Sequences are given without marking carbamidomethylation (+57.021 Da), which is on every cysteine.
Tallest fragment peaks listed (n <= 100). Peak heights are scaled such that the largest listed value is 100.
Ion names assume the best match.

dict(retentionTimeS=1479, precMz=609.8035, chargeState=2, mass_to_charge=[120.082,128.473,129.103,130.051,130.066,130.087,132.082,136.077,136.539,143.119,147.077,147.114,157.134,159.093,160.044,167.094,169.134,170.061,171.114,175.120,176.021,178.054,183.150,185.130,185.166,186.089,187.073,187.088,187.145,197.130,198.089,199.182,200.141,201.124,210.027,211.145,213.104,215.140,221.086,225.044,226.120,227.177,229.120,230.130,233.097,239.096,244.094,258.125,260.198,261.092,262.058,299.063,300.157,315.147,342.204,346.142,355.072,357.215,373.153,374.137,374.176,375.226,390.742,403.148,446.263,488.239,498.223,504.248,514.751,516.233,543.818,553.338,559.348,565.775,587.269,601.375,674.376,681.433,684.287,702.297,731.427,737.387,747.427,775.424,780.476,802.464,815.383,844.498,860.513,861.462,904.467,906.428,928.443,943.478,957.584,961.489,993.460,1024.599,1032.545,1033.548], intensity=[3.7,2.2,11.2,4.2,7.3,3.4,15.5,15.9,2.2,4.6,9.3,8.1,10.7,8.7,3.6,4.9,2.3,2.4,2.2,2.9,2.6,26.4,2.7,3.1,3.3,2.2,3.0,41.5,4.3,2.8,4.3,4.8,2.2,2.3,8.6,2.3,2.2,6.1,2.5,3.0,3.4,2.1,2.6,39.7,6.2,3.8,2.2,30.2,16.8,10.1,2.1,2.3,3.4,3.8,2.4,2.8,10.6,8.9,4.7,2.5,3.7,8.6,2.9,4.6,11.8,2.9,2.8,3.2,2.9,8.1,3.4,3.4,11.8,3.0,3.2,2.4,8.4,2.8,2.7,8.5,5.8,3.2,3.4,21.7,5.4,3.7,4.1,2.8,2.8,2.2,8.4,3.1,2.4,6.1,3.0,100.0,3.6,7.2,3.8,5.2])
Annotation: 961.489 is y9, 230.130 is a2, 258.125 is b2, 775.424 is y7, 260.198 is y2, 446.263 is y4, 559.348 is y5, 129.103 is y1-H2O, 157.134 is internal IA-CO, 357.215 is y3-H2O, 159.093 is immonium W, 375.226 is y3, 904.467 is y8, 674.376 is y6, 147.114 is y1, 943.478 is y9-H2O, 373.153 is internal WGE, 403.148 is internal GETD, 315.147 is b3, 300.157 is internal DIA, 130.087 is y1-NH3, 185.130 is internal IA, 565.775 is y10-NH3++, 187.073 is internal GE, 229.120 is internal DI, 201.124 is internal DI-CO
Best match: AWGETDIADLK, 0.99
Modified residues: none
Formula: C54H83N13O19
Monoisotopic mass: 1217.5928 Da
Share of listed intensity explained: 48%
Backbone bonds with an ion: 9 of 10

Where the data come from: Source species: Candidatus Kuenenia stuttgartensis. Sample details: run type: fraction series; strain: CSTR1; material: cell extract; extract: size exclusion fraction F3 (0.5 mL); fraction: F3. The digest was prepared with trypsin. Instrument: Orbitrap Fusion, HCD.